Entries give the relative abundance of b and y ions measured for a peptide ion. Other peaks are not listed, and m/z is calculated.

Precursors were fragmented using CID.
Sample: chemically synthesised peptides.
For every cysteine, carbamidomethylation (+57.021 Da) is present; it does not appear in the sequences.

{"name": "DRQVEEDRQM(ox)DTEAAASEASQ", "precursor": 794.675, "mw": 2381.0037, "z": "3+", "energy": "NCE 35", "mz_array": [234.108, 305.146, 400.194, 434.188, 521.220, 592.257, 652.288, 663.294, 709.802, 734.332, 757.348, 760.326, 824.847, 860.366, 863.374, 872.374, 895.884, 931.403, 942.382, 974.919, 1039.440, 1074.958, 1118.475], "intensity_array": [4, 4, 2, 2, 11, 9, 3, 6, 6, 7, 2, 5, 15, 24, 2, 2, 46, 80, 1, 28, 56, 100, 79], "annotation": ["y2", "y3", "b3", "y4", "y5", "y6", "b10^2", "y7", "b11^2", "y8", "b6", "b12^2", "b13^2", "b14^2", "y9", "b7", "b15^2", "b16^2", "y17^2", "b17^2", "b18^2", "b19^2", "b20^2"]}

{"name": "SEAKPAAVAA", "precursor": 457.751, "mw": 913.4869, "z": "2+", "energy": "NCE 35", "mz_array": [161.092, 217.082, 260.160, 288.119, 377.708, 413.227, 416.214, 499.287, 627.382, 655.341, 698.420, 754.409, 825.446], "intensity_array": [14, 6, 2, 2, 16, 100, 3, 2, 2, 5, 11, 44, 2], "annotation": ["y2", "b2", "y3", "b3", "b8^2", "b9^2", "b4", "y6", "y7", "b7", "y8", "b8", "b9"]}

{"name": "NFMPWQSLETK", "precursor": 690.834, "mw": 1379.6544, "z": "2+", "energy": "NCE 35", "mz_array": [248.160, 262.119, 377.203, 393.159, 490.287, 494.759, 560.279, 577.319, 633.813, 676.291, 705.378, 804.350, 891.457, 988.510, 1004.466, 1119.550, 1133.508], "intensity_array": [1, 14, 2, 32, 2, 5, 17, 4, 3, 1, 2, 2, 2, 100, 2, 32, 2], "annotation": ["y2", "b2", "y3", "b3", "y4", "y8^2", "y9^2", "y5", "y10^2", "b5", "y6", "b6", "y7", "y8", "b8", "y9", "b9"]}

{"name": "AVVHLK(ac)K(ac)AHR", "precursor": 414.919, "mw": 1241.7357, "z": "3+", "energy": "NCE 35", "mz_array": [171.113, 175.119, 312.178, 362.217, 383.215, 407.240, 418.759, 430.771, 487.288, 520.324, 534.819, 536.822, 553.320, 586.357, 836.510], "intensity_array": [7, 1, 2, 8, 4, 1, 3, 1, 23, 2, 1, 100, 3, 6, 1], "annotation": ["b2", "y1", "y2", "y5^2", "y3", "b4", "y6^2", "b7^2", "y7^2", "b5", "b9^2", "y8^2", "y4", "y9^2", "y6"]}

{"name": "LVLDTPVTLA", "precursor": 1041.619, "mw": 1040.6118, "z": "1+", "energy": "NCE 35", "mz_array": [500.308, 542.318, 601.356, 639.371, 716.383, 738.440, 829.467, 839.487, 952.571], "intensity_array": [20, 4, 4, 3, 2, 19, 6, 31, 100], "annotation": ["y5", "b5", "y6", "b6", "y7", "b7", "y8", "b8", "b9"]}

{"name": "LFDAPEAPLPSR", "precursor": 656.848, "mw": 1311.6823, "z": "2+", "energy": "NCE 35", "mz_array": [261.160, 359.204, 376.187, 433.740, 447.224, 469.259, 544.277, 569.341, 600.306, 640.378, 673.319, 744.356, 769.420, 866.473, 937.510, 954.493, 1052.537, 1138.578], "intensity_array": [7, 15, 24, 7, 26, 3, 3, 25, 4, 9, 3, 14, 4, 100, 10, 14, 22, 1], "annotation": ["b2", "y3", "b3", "y8^2", "b4", "y9^2", "b5", "y5", "y11^2", "y6", "b6", "b7", "y7", "y8", "y9", "b9", "y10", "b11"]}

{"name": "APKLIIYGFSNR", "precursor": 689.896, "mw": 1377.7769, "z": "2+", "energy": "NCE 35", "mz_array": [289.162, 297.192, 372.177, 376.194, 410.276, 523.262, 580.284, 602.840, 605.851, 636.444, 654.377, 743.347, 799.508, 856.431, 969.515, 1003.598, 1082.599, 1090.630, 1204.672, 1210.694], "intensity_array": [2, 8, 2, 9, 35, 52, 54, 2, 100, 44, 22, 62, 34, 89, 74, 7, 38, 2, 2, 6], "annotation": ["y2", "b3", "y6^2", "y3", "b4", "y4", "y5", "b11^2", "y10^2", "b6", "y11^2", "y6", "b7", "y7", "y8", "b9", "y9", "b10", "b11", "y10"]}

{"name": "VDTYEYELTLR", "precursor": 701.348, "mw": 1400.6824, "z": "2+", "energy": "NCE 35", "mz_array": [215.103, 288.203, 316.150, 389.251, 479.214, 502.335, 543.777, 594.301, 608.256, 631.377, 651.814, 771.320, 794.441, 900.362, 923.483, 1013.446, 1086.547, 1114.494, 1187.594, 1227.578], "intensity_array": [5, 18, 10, 48, 8, 38, 2, 40, 35, 38, 5, 18, 100, 18, 77, 30, 35, 10, 27, 8], "annotation": ["b2", "y2", "b3", "y3", "b4", "y4", "y8^2", "y9^2", "b5", "y5", "y10^2", "b6", "y6", "b7", "y7", "b8", "y8", "b9", "y9", "b10"]}

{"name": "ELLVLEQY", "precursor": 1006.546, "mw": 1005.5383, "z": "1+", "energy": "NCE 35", "mz_array": [310.140, 356.218, 439.182, 455.286, 552.266, 568.370, 651.335, 697.413, 764.419, 825.472], "intensity_array": [7, 10, 10, 24, 25, 34, 18, 72, 13, 100], "annotation": ["y2", "b3", "y3", "b4", "y4", "b5", "y5", "b6", "y6", "b7"]}

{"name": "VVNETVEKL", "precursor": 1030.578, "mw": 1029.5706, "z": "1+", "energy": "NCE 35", "mz_array": [313.187, 389.239, 442.230, 488.308, 543.277, 589.356, 642.346, 718.398, 771.388, 832.441, 899.483, 931.509], "intensity_array": [4, 15, 26, 31, 80, 50, 83, 28, 100, 81, 46, 11], "annotation": ["b3", "y3", "b4", "y4", "b5", "y5", "b6", "y6", "b7", "y7", "b8", "y8"]}

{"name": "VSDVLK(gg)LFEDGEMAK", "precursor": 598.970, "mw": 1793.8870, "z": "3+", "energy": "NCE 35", "mz_array": [175.099, 187.108, 218.150, 268.131, 302.135, 325.644, 349.190, 378.716, 390.166, 401.203, 435.258, 463.700, 478.233, 508.792, 514.287, 520.242, 535.254, 573.314, 630.827, 641.311, 650.281, 659.338, 697.853, 723.859, 747.387, 756.425, 779.324, 789.379, 804.901, 824.898, 848.417, 869.509, 926.392, 1016.578, 1039.476], "intensity_array": [2, 13, 3, 2, 17, 2, 7, 3, 8, 17, 6, 49, 7, 17, 43, 32, 28, 39, 15, 44, 61, 4, 64, 5, 23, 26, 82, 7, 100, 10, 71, 28, 33, 6, 12], "annotation": ["y3^2", "b2", "y2", "y5^2", "b3", "y6^2", "y3", "b6^2", "y7^2", "b4", "b7^2", "y8^2", "y4", "b8^2", "b5", "y9^2", "y5", "b9^2", "b10^2", "y10^2", "y6", "b11^2", "y11^2", "b12^2", "y12^2", "b6", "y7", "b13^2", "y13^2", "b14^2", "y14^2", "b7", "y8", "b8", "y9"]}

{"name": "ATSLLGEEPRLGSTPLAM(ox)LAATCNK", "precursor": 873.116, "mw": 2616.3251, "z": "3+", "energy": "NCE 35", "mz_array": [332.658, 373.208, 389.200, 421.186, 462.717, 486.292, 498.236, 522.234, 527.780, 543.314, 554.778, 584.322, 593.271, 603.305, 612.833, 653.828, 656.349, 664.308, 672.356, 697.344, 706.873, 725.855, 755.399, 777.392, 782.397, 801.399, 811.941, 847.460, 898.452, 908.974, 920.977, 924.428, 973.495, 977.519, 995.465, 1013.038, 1038.017, 1048.556, 1054.553, 1066.527, 1099.080, 1108.549, 1123.069, 1167.637, 1179.611, 1205.602, 1223.127, 1224.658, 1236.117, 1273.651, 1311.690, 1412.738, 1450.703], "intensity_array": [2, 3, 2, 3, 1, 6, 3, 8, 3, 3, 2, 2, 12, 19, 3, 5, 2, 12, 3, 6, 7, 5, 4, 7, 18, 17, 12, 8, 3, 34, 8, 10, 14, 11, 14, 8, 10, 24, 3, 100, 6, 4, 34, 5, 5, 10, 7, 2, 4, 1, 1, 7, 1], "annotation": ["y6^2", "b4", "y7^2", "y3", "y8^2", "b5", "y9^2", "y4", "b10^2", "b6", "y10^2", "b11^2", "y5", "y11^2", "b12^2", "y12^2", "b13^2", "y6", "b7", "y13^2", "b14^2", "y14^2", "b15^2", "y7", "y15^2", "b8", "b16^2", "b17^2", "b9", "y17^2", "b18^2", "y8", "y18^2", "b19^2", "y9", "b20^2", "y19^2", "b21^2", "b10", "y20^2", "b22^2", "y10", "y21^2", "b11", "y22^2", "y11", "y23^2", "b12", "b24^2", "y24^2", "b13", "b14", "y14"]}

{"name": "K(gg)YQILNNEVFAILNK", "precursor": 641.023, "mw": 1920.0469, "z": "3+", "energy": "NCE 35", "mz_array": [244.166, 261.156, 353.218, 374.240, 380.721, 402.753, 406.208, 437.743, 467.274, 487.324, 494.764, 524.295, 534.267, 558.361, 559.285, 581.317, 608.820, 647.351, 682.354, 694.401, 705.429, 717.872, 758.430, 760.435, 774.414, 804.498, 830.956, 839.962, 874.478, 887.978, 933.540, 988.521, 1047.583, 1117.564, 1161.626, 1216.632], "intensity_array": [4, 8, 6, 19, 3, 5, 4, 3, 1, 18, 11, 6, 7, 27, 80, 11, 42, 9, 7, 2, 100, 13, 2, 16, 14, 44, 18, 4, 8, 9, 5, 1, 3, 4, 2, 2], "annotation": ["y4^2", "y2", "y6^2", "y3", "b5^2", "y7^2", "b2", "b6^2", "y8^2", "y4", "b7^2", "y9^2", "b3", "y5", "b8^2", "y10^2", "b9^2", "b4", "b10^2", "y12^2", "y6", "b11^2", "y13^2", "b5", "b12^2", "y7", "b13^2", "y14^2", "b6", "b14^2", "y8", "b7", "y9", "b8", "y10", "b9"]}